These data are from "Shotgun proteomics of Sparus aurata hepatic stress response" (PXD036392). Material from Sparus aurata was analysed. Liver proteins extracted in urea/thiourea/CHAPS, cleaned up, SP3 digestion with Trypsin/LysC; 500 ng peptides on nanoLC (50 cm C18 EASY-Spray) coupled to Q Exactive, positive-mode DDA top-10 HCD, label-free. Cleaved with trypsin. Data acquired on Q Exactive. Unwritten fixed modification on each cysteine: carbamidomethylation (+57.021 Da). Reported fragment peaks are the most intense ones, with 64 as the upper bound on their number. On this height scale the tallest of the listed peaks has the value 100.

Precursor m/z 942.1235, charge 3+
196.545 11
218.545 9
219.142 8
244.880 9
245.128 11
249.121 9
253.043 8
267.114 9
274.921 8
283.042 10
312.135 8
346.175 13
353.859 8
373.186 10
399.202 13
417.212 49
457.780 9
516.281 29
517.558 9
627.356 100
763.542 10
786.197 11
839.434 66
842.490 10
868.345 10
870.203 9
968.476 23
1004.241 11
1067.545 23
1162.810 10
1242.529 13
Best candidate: PFTAVPSGNLTENWNEVEPDPNQLR
P(correct): 90%
Modified residues: none; Calculated mass: 2823.3464 Da; Precursor error: +0.8 ppm; Backbone bonds with an ion: 8 of 24; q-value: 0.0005; Source protein: Homogentisate 1,2-dioxygenase (HGD, A0A671WHY1); Residues: 67-91; Precursor neutral mass: 2823.349 Da; Order not shown by the fragments: P1-F2, P6-E16, P19-D20, P21-R25
Peak assignments: 627.356 y5, 839.434 y7 +PD, 968.476 y8 +E, 1067.545 y9 +V, 245.128 b2 +PF, 346.175 b3 +T, 417.212 b4 +A, 516.281 b5 +V, 399.202 b4-H2O, 249.121 int FT